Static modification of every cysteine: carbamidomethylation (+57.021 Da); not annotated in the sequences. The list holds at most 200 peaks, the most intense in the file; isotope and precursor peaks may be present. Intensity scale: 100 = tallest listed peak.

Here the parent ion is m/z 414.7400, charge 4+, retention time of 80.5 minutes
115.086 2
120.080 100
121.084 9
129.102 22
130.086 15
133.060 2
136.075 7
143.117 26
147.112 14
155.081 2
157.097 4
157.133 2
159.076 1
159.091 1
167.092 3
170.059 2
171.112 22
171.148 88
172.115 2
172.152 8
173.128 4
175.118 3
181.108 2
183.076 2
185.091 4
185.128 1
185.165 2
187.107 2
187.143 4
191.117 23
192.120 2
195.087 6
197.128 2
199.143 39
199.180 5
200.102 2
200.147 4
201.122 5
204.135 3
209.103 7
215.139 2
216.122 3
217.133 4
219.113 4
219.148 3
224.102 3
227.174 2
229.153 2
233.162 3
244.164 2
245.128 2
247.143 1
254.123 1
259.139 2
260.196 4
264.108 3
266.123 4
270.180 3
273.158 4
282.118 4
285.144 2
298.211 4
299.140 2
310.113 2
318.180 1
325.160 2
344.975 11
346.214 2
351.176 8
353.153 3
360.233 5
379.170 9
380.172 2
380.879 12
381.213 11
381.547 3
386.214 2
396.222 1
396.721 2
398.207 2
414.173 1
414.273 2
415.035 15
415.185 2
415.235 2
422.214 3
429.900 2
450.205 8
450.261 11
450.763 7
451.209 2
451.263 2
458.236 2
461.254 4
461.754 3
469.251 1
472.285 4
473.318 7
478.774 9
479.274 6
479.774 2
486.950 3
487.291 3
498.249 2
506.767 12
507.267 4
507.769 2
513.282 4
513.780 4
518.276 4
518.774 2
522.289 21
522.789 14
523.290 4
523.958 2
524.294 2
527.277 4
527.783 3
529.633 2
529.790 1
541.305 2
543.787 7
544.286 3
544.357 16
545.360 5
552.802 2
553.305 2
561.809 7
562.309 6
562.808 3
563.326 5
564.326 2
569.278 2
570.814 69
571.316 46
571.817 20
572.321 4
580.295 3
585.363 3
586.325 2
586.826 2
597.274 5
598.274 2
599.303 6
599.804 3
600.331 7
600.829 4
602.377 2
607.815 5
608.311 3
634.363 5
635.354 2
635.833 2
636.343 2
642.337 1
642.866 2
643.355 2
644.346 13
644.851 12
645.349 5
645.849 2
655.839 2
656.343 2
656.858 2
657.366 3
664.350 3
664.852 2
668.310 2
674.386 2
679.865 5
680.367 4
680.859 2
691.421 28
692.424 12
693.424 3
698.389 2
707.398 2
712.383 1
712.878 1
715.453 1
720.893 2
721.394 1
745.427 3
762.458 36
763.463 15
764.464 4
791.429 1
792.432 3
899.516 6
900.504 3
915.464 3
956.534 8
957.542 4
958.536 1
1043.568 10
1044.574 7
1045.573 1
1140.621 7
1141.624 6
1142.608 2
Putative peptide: VVVAFPSGHAFAIRGK
Confidence: 99%
Other possibilities: none in contention
PTMs: none
Chemical formula: C78H122N22O18
Precursor neutral mass: 1654.931 Da
Order not shown by the fragments: none
Matched peaks: imm(F) (120.080), a2 (171.148), y11^2 (570.814), y11^2 iso1 (571.316), b2 (199.143), y7 (762.458), y6 (691.421), VA-CO internal (143.117), AF-CO internal (191.117), VA internal (171.112), y1-H2O (129.102), y10^2 (522.289), y11^2 iso2 (571.817), y5 (544.357), y7 iso1 (763.463), y1-NH3 (130.086), y1 (147.112), y10^2 iso1 (522.789), y12^2 (644.346), y6 iso1 (692.424), y11^3 (380.879), y12^2 iso1 (644.851), y11^3 iso1 (381.213), y8^2 (450.261), y10 (1043.568), imm(F) iso1 (121.084), PSGH internal (379.170), y9^2 (478.774), y9 (956.534), a2 iso1 (172.152), PSGHA internal (450.205), y11-H2O^2 (561.809), y10 iso1 (1044.574), y11 (1140.621), y8^2 iso1 (450.763), HA internal (209.103), y4 (473.318), GH internal (195.087), y9^2 iso1 (479.274), y8 (899.516), y11-H2O^2 iso1 (562.309), y11 iso1 (1141.624), y13^2 (679.865), y5 iso1 (545.360), y12^2 iso2 (645.349), y3 (360.233), PSGHAF internal (597.274), FP-CO internal (217.133), y11^2 iso3 (572.321), b3 (298.211), PS-CO internal (157.097), y10-NH3^2 (513.780), AF internal (219.113), y13^2 iso1 (680.367), y10^2 iso2 (523.290), SGH internal (282.118), y7 iso2 (764.464), GHA internal (266.123), b2 iso1 (200.147), y10-H2O^2 (513.282), PS internal (185.091), y9 iso1 (957.542), VVA internal (270.180), y2 (204.135), y11^3 iso2 (381.547), SGH-H2O internal (264.108), y6 iso2 (693.424), SGHA internal (353.153), y11-H2O^2 iso2 (562.808), y7-NH3 (745.427), GH-CO internal (167.092), VAFP internal (415.235), AI-CO internal (157.133), FP internal (245.128), y9^2 iso2 (479.774), PSGHA internal iso1 (451.209), PSGH internal iso1 (380.172), y12-NH3^2 (635.833), y8^2 iso2 (451.263), VA internal iso1 (172.115), HA-CO internal (181.108), AF-CO internal iso1 (192.120), y12^2 iso3 (645.849), y6^2 (346.214), y12^3 (429.900), y2-NH3 (187.107), y14-NH3^2 (720.893), PSGHAF internal iso1 (598.274), y14-NH3^2 iso1 (721.394), VAF internal (318.180), AI internal (185.128), y10 iso2 (1045.573)

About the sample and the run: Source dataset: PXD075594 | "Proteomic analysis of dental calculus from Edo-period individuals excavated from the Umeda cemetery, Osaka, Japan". The protein sample was treated with trypsin for digestion. Mass spectrometer Q Exactive Plus, fragmentation HCD.